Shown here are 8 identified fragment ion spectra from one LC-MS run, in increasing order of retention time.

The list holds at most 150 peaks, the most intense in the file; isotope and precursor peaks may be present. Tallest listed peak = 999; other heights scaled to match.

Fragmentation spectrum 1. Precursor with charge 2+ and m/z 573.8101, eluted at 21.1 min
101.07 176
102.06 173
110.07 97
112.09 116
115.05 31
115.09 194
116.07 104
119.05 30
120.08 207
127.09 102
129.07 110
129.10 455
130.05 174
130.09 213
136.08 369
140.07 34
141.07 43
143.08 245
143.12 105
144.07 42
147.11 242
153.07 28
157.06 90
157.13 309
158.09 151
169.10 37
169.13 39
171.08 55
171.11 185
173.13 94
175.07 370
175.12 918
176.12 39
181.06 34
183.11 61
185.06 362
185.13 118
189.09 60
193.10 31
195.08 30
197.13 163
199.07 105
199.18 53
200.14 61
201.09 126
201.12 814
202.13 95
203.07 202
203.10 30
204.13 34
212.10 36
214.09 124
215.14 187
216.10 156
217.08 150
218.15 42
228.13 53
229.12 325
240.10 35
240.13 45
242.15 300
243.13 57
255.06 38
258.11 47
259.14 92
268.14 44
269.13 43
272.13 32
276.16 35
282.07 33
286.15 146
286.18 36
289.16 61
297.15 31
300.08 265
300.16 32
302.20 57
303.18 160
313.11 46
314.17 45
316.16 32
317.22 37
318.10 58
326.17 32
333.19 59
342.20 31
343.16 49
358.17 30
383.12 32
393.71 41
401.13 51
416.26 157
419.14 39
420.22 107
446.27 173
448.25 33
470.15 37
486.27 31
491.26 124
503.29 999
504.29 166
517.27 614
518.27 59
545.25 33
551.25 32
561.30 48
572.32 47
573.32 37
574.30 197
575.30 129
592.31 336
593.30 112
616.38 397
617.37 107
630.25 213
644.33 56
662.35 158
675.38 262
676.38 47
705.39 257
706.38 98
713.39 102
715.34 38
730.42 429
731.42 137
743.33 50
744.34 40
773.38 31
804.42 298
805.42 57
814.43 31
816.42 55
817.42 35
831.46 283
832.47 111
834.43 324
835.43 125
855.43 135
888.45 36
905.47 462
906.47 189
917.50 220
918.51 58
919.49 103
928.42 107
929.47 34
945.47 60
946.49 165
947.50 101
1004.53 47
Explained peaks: imm. Q (101.07), imm. E (102.06), imm. R-NH3 (112.09), a2 (115.09), b2 (143.08), y1-NH3 (158.09), y1 (175.12), y1 13C (176.12), b3 (242.15), y2-NH3 (259.14), y2 (276.16), int(VAE) (300.16), int(AEL) (314.17), y4 (491.26), y5 (592.31), y5 13C (593.30), y6 (705.39), y7-H2O (816.42), y7 (834.43), y7 13C (835.43), y8-NH3 (888.45), y8 (905.47), y8 13C (906.47)
Interpretation: AAVAELTSQTR
Confidence: confident
Mods: none; Molecular formula: C47H83N15O18; Bonds covered: 8 of 10; Order not fixed by the main ion series: S8-Q9
Looks chimeric with: DSDTNISLQR (2+, m/z 574.78): b2 (203.07), y2 (303.18), b3 (318.10), y3 (416.26), b4 (419.14), y4 (503.29), y5 (616.38), y6 (730.42), y7 (831.46)

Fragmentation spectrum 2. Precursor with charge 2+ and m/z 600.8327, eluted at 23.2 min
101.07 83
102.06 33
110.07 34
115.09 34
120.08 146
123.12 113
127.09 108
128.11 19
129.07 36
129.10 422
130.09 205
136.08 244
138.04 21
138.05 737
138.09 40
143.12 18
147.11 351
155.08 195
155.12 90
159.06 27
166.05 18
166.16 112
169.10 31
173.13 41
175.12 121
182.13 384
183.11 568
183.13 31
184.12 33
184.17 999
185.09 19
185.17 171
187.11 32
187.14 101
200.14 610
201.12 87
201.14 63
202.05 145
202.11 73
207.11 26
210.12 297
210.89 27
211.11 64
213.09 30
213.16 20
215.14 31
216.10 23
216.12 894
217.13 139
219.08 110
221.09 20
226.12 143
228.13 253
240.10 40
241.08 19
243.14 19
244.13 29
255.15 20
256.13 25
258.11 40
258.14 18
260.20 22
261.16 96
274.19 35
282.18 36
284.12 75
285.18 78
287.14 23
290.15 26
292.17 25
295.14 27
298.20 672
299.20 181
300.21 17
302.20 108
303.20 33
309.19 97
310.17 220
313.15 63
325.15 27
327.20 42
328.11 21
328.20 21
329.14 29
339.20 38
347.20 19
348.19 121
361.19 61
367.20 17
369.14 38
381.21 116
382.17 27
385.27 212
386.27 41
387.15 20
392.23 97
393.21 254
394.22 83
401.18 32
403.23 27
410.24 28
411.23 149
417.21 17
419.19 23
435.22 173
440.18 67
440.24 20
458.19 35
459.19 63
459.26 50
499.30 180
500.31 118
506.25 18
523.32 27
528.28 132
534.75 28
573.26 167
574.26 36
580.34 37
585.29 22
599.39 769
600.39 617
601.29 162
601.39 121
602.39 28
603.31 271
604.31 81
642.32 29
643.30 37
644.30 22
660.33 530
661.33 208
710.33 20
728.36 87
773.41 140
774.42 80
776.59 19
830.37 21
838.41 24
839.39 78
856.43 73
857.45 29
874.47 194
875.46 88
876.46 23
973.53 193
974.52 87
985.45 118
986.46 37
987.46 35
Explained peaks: a1 (101.07), y1-H2O (129.10), y1-NH3 (130.09), y1 (147.11), a2 (200.14), a2 13C (201.14), b2-H2O (210.12), b2-NH3 (211.11), int(GPA) (226.12), b2 (228.13), y2-H2O (243.14), y2-NH3 (244.13), int(PAS) (256.13), y2 (261.16), b3-H2O (309.19), b3-NH3 (310.17), int(GPAS) (313.15), b3 (327.20), int(LGPA) (339.20), y3 (348.19), b4-H2O (410.24), b4-NH3 (411.23), y4-H2O (417.21), y4 (435.22), y5 (506.25), b5-H2O (523.32), b6-H2O (580.34), y6 (603.31), y6 13C (604.31), y7-H2O (642.32), y7-NH3 (643.30), y7 (660.33), y7 13C (661.33), y8 (773.41), y8 13C (774.42), y9 (874.47), y9 13C (875.46), y9 13C2 (876.46), y10 (973.53)
Interpretation: QVVTLGPASSNK
Confidence: confident
Mods: none; Molecular formula: C51H89N15O18; Bonds covered: 10 of 11; Order not fixed by the main ion series: Q1-V2

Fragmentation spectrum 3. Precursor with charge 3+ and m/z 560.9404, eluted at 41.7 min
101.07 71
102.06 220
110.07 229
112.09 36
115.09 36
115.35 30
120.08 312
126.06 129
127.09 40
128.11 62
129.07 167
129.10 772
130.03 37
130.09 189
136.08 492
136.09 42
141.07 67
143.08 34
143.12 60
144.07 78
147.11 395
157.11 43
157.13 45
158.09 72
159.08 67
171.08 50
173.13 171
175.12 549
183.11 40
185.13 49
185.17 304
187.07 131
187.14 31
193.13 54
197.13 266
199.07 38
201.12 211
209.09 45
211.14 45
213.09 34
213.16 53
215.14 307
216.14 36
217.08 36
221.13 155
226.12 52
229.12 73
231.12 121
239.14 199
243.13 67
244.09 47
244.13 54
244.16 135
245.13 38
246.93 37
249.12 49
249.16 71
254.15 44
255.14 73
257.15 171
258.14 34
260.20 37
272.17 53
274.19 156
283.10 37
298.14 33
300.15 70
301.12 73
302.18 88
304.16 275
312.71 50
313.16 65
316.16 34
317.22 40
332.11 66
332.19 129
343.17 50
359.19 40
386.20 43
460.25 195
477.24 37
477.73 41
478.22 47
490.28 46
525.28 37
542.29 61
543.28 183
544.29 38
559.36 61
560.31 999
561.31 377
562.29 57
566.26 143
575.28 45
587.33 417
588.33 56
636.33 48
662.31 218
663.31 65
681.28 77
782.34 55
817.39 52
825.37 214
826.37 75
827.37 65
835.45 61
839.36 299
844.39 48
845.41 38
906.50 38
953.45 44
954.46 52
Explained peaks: a1 (102.06), imm. R-NH3 (112.09), imm. Y (136.08), y1-H2O (157.11), y1-NH3 (158.09), y1 (175.12), a2 (215.14), a2 13C (216.14), b2 (243.13), y2 (274.19), int(IAD) (300.15), y3-NH3 (386.20), y4 (460.25), y8++ (477.24), b5 (542.29), y5 (575.28), y6 (662.31), y6 13C (663.31), y7 (825.37), y7 13C (826.37), y7 13C2 (827.37)
Interpretation: EIADIADKYSDGEVR
Confidence: confident
Mods: none; Molecular formula: C71H113N19O28; Bonds covered: 9 of 14; Order not fixed by the main ion series: E1-I2, A3-I5, A6-D7, G12-E13

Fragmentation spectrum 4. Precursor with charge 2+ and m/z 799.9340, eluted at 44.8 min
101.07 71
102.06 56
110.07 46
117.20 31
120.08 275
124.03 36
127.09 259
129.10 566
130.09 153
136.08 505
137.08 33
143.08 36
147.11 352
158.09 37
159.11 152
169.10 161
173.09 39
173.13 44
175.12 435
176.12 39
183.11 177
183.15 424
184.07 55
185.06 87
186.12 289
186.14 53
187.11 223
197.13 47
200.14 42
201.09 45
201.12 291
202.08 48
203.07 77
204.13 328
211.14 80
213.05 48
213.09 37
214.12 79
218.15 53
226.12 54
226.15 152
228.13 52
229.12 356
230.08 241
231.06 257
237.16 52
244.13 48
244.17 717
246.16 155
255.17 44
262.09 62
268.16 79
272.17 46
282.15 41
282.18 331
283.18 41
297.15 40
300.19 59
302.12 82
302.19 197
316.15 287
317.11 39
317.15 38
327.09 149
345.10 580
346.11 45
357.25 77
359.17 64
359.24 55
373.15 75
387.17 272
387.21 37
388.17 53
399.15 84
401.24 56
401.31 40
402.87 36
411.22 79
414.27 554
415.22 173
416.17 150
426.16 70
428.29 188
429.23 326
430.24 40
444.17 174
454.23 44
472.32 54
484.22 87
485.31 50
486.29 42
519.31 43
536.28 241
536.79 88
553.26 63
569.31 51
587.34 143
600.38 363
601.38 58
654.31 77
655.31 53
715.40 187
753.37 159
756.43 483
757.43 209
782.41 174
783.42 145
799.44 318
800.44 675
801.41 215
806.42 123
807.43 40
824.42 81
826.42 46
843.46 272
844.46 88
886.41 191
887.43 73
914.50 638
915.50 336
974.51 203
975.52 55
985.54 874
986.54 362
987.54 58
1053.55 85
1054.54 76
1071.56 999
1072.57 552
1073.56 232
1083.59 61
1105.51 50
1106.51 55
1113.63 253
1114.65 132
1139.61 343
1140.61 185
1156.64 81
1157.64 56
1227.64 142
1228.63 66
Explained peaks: imm. E (102.06), y1-H2O (129.10), y1-NH3 (130.09), y1 (147.11), a2 (173.13), b2-H2O (183.11), b2 (201.12), b3-H2O (282.18), b3-H2O 13C (283.18), b3 (300.19), y4-NH3 (401.24), b4-H2O (411.22), b4 (429.23), b4 13C (430.24), y5 (519.31), y11++ (536.28), y11++ 13C (536.79), y8 (806.42), y10 (974.51), y10 13C (975.52), y11-H2O (1053.55), y11-NH3 (1054.54), y11 (1071.56), y11 13C (1072.57)
Interpretation: ISVEVPPATGETVATK
Confidence: confident
Mods: none; Molecular formula: C70H119N17O25; Bonds covered: 8 of 15; Order not fixed by the main ion series: I1-S2, P7-A8, T9-E11, T12-T15

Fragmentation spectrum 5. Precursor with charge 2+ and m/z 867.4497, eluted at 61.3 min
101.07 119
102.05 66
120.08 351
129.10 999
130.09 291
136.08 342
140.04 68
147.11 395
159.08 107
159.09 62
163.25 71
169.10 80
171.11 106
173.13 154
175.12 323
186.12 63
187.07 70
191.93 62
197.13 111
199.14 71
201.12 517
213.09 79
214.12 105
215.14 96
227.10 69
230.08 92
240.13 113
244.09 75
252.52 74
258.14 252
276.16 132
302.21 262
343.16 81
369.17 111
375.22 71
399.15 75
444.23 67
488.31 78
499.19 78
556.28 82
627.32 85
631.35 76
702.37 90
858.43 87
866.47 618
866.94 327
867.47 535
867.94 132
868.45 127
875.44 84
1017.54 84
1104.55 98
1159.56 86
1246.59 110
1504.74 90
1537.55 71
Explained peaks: imm. E (102.05), y1-H2O (129.10), y1-NH3 (130.09), y1 (147.11), y2-H2O (258.14), y2 (276.16), y3 (375.22), y4 (488.31), precursor-H2O++ (858.43), y9 (1104.55), b11 (1246.59), y13 (1504.74)
Interpretation: KTTGEILDC[Carbamidomethyl]VELVEK
Confidence: probable
Mods: carbamidomethylation on C9; Molecular formula: C74H128N18O27S; Bonds covered: 6 of 14; Order not fixed by the main ion series: K1-T2, T3-I6, L7-E11

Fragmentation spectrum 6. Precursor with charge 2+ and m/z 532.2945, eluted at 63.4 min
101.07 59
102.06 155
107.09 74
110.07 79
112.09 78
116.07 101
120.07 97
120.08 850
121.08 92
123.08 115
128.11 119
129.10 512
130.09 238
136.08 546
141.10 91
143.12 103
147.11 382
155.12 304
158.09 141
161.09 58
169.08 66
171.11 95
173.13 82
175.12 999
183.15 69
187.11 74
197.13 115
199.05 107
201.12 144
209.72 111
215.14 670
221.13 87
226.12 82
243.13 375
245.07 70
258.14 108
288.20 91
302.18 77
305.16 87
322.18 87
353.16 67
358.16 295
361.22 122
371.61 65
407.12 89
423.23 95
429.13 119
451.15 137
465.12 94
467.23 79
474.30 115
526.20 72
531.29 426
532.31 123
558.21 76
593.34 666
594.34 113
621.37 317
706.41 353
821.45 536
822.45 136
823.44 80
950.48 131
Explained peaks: imm. E (102.06), imm. R-NH3 (112.09), imm. F (120.08), imm. F 13C (121.08), int(IG-CO) (143.12), y1-NH3 (158.09), int(IG) (171.11), y1 (175.12), a2 (215.14), b2 (243.13), int(ED) (245.07), y2-NH3 (305.16), y2 (322.18), b3 (358.16), y3 (423.23), y8-NH3++ (467.23), y5 (593.34), y5 13C (594.34), y6 (706.41), y7 (821.45), y7 13C (822.45), y8 (950.48)
Interpretation: LEDIGITFR
Confidence: confident
Mods: none; Molecular formula: C48H78N12O15; Bonds covered: 7 of 8; Order not fixed by the main ion series: G5-I6

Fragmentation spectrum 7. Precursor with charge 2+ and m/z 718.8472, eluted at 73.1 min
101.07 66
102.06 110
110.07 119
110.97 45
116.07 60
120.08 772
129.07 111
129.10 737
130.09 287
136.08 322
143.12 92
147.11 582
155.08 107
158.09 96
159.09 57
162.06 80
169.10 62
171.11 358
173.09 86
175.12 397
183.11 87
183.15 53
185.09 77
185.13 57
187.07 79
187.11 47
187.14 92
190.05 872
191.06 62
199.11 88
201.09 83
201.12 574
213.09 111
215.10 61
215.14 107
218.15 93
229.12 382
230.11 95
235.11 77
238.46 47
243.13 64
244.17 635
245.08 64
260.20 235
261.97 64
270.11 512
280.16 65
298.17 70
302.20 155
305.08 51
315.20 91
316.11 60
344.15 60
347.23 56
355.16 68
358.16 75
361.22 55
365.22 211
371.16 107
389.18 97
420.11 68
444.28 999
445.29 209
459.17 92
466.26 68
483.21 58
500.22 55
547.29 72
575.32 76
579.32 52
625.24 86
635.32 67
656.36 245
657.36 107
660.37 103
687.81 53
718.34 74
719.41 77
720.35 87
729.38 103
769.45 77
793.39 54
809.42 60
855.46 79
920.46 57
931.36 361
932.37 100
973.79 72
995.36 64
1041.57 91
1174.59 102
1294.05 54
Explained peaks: imm. F (120.08), y1-H2O (129.10), y1-NH3 (130.09), y1 (147.11), imm. W (159.09), a2 (171.11), b2 (199.11), y2 (244.17), int(PGD) (270.11), y3-NH3 (298.17), y3 (315.20), b4 (371.16), b5-H2O (500.22), y5 (575.32), y11-CH4SO (1174.59)
Interpretation: TPGDFGWTLM[Oxidation]APK
Confidence: confident
Mods: oxidation on M10; Molecular formula: C66H97N15O19S; Bonds covered: 6 of 12; Order not fixed by the main ion series: T1-P2, G3-D4, F5-T8, L9-M10

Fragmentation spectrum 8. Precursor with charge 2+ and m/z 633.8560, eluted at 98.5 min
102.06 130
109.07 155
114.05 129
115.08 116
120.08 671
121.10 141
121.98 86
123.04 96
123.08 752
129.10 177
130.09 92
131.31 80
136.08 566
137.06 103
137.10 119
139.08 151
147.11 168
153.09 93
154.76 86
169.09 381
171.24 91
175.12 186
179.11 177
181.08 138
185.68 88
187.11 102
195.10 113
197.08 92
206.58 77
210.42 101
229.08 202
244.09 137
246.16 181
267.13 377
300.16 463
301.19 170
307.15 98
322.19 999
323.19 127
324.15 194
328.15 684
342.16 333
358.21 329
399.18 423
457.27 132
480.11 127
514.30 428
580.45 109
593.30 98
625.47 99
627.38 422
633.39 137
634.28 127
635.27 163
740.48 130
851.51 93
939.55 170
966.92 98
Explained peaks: b1 (114.05), y1-H2O (129.10), y1-NH3 (130.09), y1 (147.11), b2 (229.08), a3 (300.16), y3 (301.19), b3 (328.15), y4 (358.21), b4 (399.18), y5 (457.27), y6 (514.30), y7 (627.38), y10 (939.55)
Interpretation: [Acetyl]-ADVAQILGVGGPK
Confidence: confident
Mods: acetylation on the N-terminus; Molecular formula: C56H95N15O18; Bonds covered: 10 of 12; Order not fixed by the main ion series: Q5-I6, G11-P12

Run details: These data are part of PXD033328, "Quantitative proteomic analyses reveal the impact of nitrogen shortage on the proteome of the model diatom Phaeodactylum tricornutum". Sampled organism(s): Phaeodactylum tricornutum. Sample conditions: strain: Pt1 CCMP2561; material: cells; time: 7 days. The peptides come from proteins digested with trypsin. How were the spectra acquired? On Q Exactive HF, using HCD.